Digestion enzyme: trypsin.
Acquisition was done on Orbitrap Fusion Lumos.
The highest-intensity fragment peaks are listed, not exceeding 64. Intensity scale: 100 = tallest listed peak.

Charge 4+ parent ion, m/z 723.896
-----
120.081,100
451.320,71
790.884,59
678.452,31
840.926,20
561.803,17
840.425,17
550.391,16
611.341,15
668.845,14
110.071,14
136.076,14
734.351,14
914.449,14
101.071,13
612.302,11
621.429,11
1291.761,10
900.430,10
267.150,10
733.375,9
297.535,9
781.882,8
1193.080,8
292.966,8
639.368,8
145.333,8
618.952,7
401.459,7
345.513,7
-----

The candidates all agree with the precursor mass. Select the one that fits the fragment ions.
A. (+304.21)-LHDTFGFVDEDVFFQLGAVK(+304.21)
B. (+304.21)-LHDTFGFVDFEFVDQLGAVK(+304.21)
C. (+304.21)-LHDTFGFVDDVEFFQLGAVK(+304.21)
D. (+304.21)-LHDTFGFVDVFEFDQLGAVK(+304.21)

Selected: A, (+304.21)-LHDTFGFVDEDVFFQLGAVK(+304.21). Per candidate, the matched b and y ions number 10 for A, 7 for B, 8 for C and 7 for D.

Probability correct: 99%
Ion assignments:
immonium Q	101.071
immonium H	110.071
immonium F	120.081
y1	451.320
y2	550.391
b7++	561.803
b8++	611.341
y3	621.429
b9++	668.845
y4	678.452
b10++	733.375
b11-H2O++	781.882
b11++	790.884
b12++	840.425
b12++ iso1	840.926